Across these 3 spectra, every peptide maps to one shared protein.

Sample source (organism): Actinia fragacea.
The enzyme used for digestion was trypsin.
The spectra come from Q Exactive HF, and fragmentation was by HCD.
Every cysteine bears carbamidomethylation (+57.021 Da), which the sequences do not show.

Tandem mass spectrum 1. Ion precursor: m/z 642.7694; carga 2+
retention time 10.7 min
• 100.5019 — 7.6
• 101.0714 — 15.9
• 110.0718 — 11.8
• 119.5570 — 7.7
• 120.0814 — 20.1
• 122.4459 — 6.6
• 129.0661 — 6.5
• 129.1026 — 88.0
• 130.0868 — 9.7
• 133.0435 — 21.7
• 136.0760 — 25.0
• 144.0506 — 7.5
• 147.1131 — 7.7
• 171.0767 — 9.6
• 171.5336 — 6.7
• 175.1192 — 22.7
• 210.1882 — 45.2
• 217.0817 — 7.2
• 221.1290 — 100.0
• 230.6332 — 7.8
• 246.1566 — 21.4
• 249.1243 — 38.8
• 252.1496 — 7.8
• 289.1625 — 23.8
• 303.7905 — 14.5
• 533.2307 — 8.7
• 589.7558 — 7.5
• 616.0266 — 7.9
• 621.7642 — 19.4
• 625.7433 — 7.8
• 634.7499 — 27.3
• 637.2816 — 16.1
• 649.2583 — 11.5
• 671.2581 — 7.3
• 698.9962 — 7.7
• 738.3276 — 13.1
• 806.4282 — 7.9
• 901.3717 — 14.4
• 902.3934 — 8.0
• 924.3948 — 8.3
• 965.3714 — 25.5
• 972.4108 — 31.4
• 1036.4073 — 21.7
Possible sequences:
#1 TFAGNM(ox)NEDNR	99%
Fragment matches:
• 100.5019 — 7.6 none
• 101.0714 — 15.9 none
• 110.0718 — 11.8 none
• 119.5570 — 7.7 none
• 120.0814 — 20.1 imm. F
• 122.4459 — 6.6 none
• 129.0661 — 6.5 none
• 129.1026 — 88.0 none
• 130.0868 — 9.7 none
• 133.0435 — 21.7 none
• 136.0760 — 25.0 none
• 144.0506 — 7.5 none
• 147.1131 — 7.7 none
• 171.0767 — 9.6 none
• 171.5336 — 6.7 none
• 175.1192 — 22.7 y(1)
• 210.1882 — 45.2 none
• 217.0817 — 7.2 none
• 221.1290 — 100.0 a(2)
• 230.6332 — 7.8 none
• 246.1566 — 21.4 none
• 249.1243 — 38.8 b(2)
• 252.1496 — 7.8 none
• 289.1625 — 23.8 y(2)
• 303.7905 — 14.5 none
• 533.2307 — 8.7 y(4)
• 589.7558 — 7.5 none
• 616.0266 — 7.9 none
• 621.7642 — 19.4 none
• 625.7433 — 7.8 none
• 634.7499 — 27.3 none
• 637.2816 — 16.1 none
• 649.2583 — 11.5 none
• 671.2581 — 7.3 none
• 698.9962 — 7.7 none
• 738.3276 — 13.1 none
• 806.4282 — 7.9 none
• 901.3717 — 14.4 y(8)-CH4SO
• 902.3934 — 8.0 none
• 924.3948 — 8.3 none
• 965.3714 — 25.5 y(8)
• 972.4108 — 31.4 y(9)-CH4SO
• 1036.4073 — 21.7 y(9)

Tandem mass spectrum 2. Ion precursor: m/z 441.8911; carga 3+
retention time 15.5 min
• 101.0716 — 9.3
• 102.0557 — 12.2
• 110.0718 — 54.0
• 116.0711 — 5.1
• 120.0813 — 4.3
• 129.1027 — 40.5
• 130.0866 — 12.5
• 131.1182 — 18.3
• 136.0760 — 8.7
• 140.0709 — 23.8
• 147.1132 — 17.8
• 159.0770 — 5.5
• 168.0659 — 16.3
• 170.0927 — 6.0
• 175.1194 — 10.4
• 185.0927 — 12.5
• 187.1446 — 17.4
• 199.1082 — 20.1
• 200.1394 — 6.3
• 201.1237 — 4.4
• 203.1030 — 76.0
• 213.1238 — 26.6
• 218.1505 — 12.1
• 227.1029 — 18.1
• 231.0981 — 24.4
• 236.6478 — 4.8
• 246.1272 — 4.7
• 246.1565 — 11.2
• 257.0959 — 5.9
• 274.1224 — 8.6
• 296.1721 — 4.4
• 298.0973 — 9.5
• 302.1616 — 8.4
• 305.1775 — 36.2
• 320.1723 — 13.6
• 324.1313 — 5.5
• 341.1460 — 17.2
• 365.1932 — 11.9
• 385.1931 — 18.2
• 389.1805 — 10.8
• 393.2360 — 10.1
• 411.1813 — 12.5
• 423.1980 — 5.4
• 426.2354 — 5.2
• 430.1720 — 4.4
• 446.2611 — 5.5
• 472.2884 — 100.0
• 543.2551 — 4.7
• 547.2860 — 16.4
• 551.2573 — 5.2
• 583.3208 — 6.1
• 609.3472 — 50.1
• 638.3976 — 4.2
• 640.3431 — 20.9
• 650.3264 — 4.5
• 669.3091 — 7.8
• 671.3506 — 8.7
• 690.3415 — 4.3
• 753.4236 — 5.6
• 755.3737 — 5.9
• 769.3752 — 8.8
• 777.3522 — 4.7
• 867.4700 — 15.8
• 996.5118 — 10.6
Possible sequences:
#1 TEPENIGHEVAK	99%
Fragment matches:
• 101.0716 — 9.3 none
• 102.0557 — 12.2 imm. E
• 110.0718 — 54.0 imm. H
• 116.0711 — 5.1 none
• 120.0813 — 4.3 none
• 129.1027 — 40.5 y(1)-H2O
• 130.0866 — 12.5 y(1)-NH3
• 131.1182 — 18.3 none
• 136.0760 — 8.7 none
• 140.0709 — 23.8 none
• 147.1132 — 17.8 y(1)
• 159.0770 — 5.5 none
• 168.0659 — 16.3 none
• 170.0927 — 6.0 none
• 175.1194 — 10.4 none
• 185.0927 — 12.5 none
• 187.1446 — 17.4 none
• 199.1082 — 20.1 none
• 200.1394 — 6.3 y(2)-H2O
• 201.1237 — 4.4 y(2)-NH3
• 203.1030 — 76.0 a(2)
• 213.1238 — 26.6 none
• 218.1505 — 12.1 y(2)
• 227.1029 — 18.1 none
• 231.0981 — 24.4 b(2)
• 236.6478 — 4.8 none
• 246.1272 — 4.7 none
• 246.1565 — 11.2 none
• 257.0959 — 5.9 none
• 274.1224 — 8.6 none
• 296.1721 — 4.4 none
• 298.0973 — 9.5 none
• 302.1616 — 8.4 none
• 305.1775 — 36.2 none
• 320.1723 — 13.6 none
• 324.1313 — 5.5 internal-GHE
• 341.1460 — 17.2 internal-PEN
• 365.1932 — 11.9 y(10) 3+
• 385.1931 — 18.2 none
• 389.1805 — 10.8 none
• 393.2360 — 10.1 none
• 411.1813 — 12.5 none
• 423.1980 — 5.4 internal-GHEV
• 426.2354 — 5.2 none
• 430.1720 — 4.4 none
• 446.2611 — 5.5 y(4)
• 472.2884 — 100.0 none
• 543.2551 — 4.7 none
• 547.2860 — 16.4 y(10) 2+
• 551.2573 — 5.2 none
• 583.3208 — 6.1 y(5)
• 609.3472 — 50.1 none
• 638.3976 — 4.2 none
• 640.3431 — 20.9 y(6)
• 650.3264 — 4.5 none
• 669.3091 — 7.8 none
• 671.3506 — 8.7 none
• 690.3415 — 4.3 none
• 753.4236 — 5.6 y(7)
• 755.3737 — 5.9 none
• 769.3752 — 8.8 none
• 777.3522 — 4.7 none
• 867.4700 — 15.8 y(8)
• 996.5118 — 10.6 y(9)

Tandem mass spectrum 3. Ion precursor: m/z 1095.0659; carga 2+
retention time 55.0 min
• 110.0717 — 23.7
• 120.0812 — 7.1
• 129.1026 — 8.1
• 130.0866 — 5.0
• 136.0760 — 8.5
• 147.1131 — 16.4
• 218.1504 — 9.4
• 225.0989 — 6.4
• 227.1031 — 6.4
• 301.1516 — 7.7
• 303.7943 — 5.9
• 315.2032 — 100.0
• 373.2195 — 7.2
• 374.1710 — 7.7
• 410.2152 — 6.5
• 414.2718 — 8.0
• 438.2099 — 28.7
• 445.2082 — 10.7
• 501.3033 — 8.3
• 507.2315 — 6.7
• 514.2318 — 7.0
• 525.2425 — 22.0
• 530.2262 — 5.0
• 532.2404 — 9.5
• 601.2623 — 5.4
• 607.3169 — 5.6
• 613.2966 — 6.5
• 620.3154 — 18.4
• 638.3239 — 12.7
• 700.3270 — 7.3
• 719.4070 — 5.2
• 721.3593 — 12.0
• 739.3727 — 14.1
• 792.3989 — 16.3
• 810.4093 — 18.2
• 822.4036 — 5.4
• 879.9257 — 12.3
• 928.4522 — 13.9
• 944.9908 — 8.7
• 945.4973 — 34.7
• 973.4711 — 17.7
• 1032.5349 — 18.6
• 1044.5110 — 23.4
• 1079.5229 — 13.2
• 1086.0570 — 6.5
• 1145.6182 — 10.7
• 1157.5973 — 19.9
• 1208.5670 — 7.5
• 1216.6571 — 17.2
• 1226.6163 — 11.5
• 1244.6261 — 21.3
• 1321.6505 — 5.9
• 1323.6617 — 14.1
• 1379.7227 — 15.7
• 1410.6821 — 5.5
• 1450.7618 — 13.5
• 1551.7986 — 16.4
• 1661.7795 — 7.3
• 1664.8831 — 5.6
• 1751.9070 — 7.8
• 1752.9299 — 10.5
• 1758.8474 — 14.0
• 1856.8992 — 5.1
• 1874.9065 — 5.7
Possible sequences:
#1 NSVHSLTAYALSPEFASVPAK	99%
Fragment matches:
• 110.0717 — 23.7 imm. H
• 120.0812 — 7.1 imm. F
• 129.1026 — 8.1 y(1)-H2O
• 130.0866 — 5.0 y(1)-NH3
• 136.0760 — 8.5 imm. Y
• 147.1131 — 16.4 y(1)
• 218.1504 — 9.4 y(2)
• 225.0989 — 6.4 internal-HS
• 227.1031 — 6.4 internal-PE
• 301.1516 — 7.7 b(3)
• 303.7943 — 5.9 none
• 315.2032 — 100.0 y(3)
• 373.2195 — 7.2 none
• 374.1710 — 7.7 internal-PEF
• 410.2152 — 6.5 a(4)
• 414.2718 — 8.0 y(4)
• 438.2099 — 28.7 b(4)
• 445.2082 — 10.7 internal-PEFA
• 501.3033 — 8.3 y(5)
• 507.2315 — 6.7 b(5)-H2O
• 514.2318 — 7.0 none
• 525.2425 — 22.0 b(5)
• 530.2262 — 5.0 none
• 532.2404 — 9.5 internal-PEFAS
• 601.2623 — 5.4 none
• 607.3169 — 5.6 none
• 613.2966 — 6.5 none
• 620.3154 — 18.4 b(6)-H2O
• 638.3239 — 12.7 b(6)
• 700.3270 — 7.3 none
• 719.4070 — 5.2 y(7)
• 721.3593 — 12.0 b(7)-H2O
• 739.3727 — 14.1 b(7)
• 792.3989 — 16.3 b(8)-H2O
• 810.4093 — 18.2 b(8)
• 822.4036 — 5.4 none
• 879.9257 — 12.3 b(17)-NH3 2+
• 928.4522 — 13.9 none
• 944.9908 — 8.7 y(18) 2+
• 945.4973 — 34.7 y(9)
• 973.4711 — 17.7 b(9)
• 1032.5349 — 18.6 y(10)
• 1044.5110 — 23.4 b(10)
• 1079.5229 — 13.2 none
• 1086.0570 — 6.5 precursor-H2O 2+
• 1145.6182 — 10.7 y(11)
• 1157.5973 — 19.9 b(11)
• 1208.5670 — 7.5 none
• 1216.6571 — 17.2 y(12)
• 1226.6163 — 11.5 b(12)-H2O
• 1244.6261 — 21.3 b(12)
• 1321.6505 — 5.9 none
• 1323.6617 — 14.1 b(13)-H2O
• 1379.7227 — 15.7 y(13)
• 1410.6821 — 5.5 none
• 1450.7618 — 13.5 y(14)
• 1551.7986 — 16.4 y(15)
• 1661.7795 — 7.3 none
• 1664.8831 — 5.6 y(16)
• 1751.9070 — 7.8 y(17)
• 1752.9299 — 10.5 none
• 1758.8474 — 14.0 b(17)-NH3
• 1856.8992 — 5.1 b(18)-H2O
• 1874.9065 — 5.7 b(18)

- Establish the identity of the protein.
  Talin-2-like (LOC116304195, A0A6P8IU60, Actinia tenebrosa).